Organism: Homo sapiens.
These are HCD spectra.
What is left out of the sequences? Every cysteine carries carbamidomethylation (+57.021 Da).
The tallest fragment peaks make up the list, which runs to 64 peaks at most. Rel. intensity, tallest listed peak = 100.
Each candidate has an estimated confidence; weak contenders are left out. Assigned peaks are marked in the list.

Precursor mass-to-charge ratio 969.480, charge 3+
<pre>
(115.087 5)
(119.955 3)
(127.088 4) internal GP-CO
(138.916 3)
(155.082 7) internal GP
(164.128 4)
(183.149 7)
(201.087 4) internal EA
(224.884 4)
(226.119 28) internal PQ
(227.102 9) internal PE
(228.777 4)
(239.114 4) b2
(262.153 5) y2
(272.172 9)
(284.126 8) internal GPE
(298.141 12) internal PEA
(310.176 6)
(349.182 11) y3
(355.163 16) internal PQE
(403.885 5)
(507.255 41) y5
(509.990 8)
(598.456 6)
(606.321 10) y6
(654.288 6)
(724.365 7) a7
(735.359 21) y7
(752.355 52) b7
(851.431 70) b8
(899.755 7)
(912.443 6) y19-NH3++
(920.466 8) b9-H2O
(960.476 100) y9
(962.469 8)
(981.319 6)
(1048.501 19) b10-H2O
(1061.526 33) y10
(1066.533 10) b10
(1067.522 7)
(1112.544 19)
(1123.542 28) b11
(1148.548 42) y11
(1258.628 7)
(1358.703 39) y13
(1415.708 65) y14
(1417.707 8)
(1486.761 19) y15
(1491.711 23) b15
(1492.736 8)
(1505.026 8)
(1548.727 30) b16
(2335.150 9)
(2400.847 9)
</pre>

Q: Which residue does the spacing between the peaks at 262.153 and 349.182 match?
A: A gap of 87.029 fits serine (S), residue mass 87.032.

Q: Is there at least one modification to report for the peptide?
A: No.

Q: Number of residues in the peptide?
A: The peptide has 29 residues.

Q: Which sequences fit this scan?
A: HTVEDAVVSQGPEAAGPLSTPQEVSASRS
How sure: confident, 99%

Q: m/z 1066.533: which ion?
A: The annotation at m/z 1066.533 is b10, which stands for the first 10 residues (HTVEDAVVSQ), charge 1+.

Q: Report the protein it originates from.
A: Ankyrin repeat domain-containing protein 27 (ANKRD27, Q96NW4), residues 1022 to 1050.

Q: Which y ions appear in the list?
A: y2, y3, y5, y6, y7, y9, y10, y11, y13, y14 and y15.

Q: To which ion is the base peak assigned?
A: m/z 960.476, ion y9, the last 9 residues (PQEVSASRS), charge 1+.